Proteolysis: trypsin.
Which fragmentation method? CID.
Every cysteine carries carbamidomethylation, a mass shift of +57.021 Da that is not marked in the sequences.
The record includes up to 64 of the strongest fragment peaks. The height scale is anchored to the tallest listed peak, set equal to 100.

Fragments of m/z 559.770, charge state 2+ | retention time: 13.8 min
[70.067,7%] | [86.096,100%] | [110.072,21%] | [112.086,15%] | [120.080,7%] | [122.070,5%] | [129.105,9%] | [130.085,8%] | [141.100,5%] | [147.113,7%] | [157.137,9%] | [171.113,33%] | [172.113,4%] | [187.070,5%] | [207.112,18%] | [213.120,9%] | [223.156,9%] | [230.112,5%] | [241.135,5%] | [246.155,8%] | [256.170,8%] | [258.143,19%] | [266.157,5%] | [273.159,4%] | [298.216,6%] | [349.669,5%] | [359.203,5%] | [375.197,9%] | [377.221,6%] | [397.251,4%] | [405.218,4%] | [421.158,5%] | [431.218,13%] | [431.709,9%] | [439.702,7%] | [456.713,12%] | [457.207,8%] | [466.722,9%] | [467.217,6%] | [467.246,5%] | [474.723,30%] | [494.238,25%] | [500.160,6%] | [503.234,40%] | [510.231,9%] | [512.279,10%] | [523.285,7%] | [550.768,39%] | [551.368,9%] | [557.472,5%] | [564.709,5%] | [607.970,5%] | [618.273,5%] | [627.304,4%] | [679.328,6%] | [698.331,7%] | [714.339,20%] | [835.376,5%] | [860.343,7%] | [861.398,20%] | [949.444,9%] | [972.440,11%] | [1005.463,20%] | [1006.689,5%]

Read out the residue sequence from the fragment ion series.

The precursor m/z of 559.770 at charge 2+ translates to a neutral mass of 1117.525 Da.

Beginning at water plus a proton (19.018), read the y ions from the C-terminus:
y1 147.113: +128.095 = K
y3 397.251: +250.138 = possibly H + L/I
y4 512.279: +115.028 = D
y5 627.304: +115.025 = D
y6 714.339: +87.035 = S
y7 861.398: +147.059 = F
y9 1005.463: +144.065 = possibly G + S
Last y ion to MH+: 113.07 = L/I

From the N-terminus, the b series, with one proton (1.007) as its origin:
b2 171.113: +170.106 = possibly A + V, or G + L/I
b3 258.143: +87.030 = S
b4 405.218: +147.075 = F
b? 835.376: +430.158 = a gap that this step does not resolve
b? 972.440: +137.064 = H
Last b ion to MH+ minus water: 128.08 = K

Given the precursor mass, the b ion at 171.113 and the y ion at 1005.463 break bonds that are 57.04 apart: G
Given the precursor mass, the b ion at 835.376 and the y ion at 397.251 break bonds that are 113.09 apart: L/I

This spectrum was matched to LGSFSDDLHK, which has a computed mass of 1117.540 Da. The mass differences alone cannot distinguish L from I.

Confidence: 0.90
Marked peaks: 86.096: Imm-L/I, 110.072: Imm-H, 120.080: Imm-F, 130.085: y1-NH3, 147.113: y1, 171.113: b2, 258.143: b3, 397.251: y3, 405.218: b4, 474.723: y8++, 494.238: y9-H2O++, 503.234: y9++, 512.279: y4, 550.768: p-H2O++, 627.304: y5, 714.339: y6, 835.376: b8, 861.398: y7, 972.440: b9, 1005.463: y9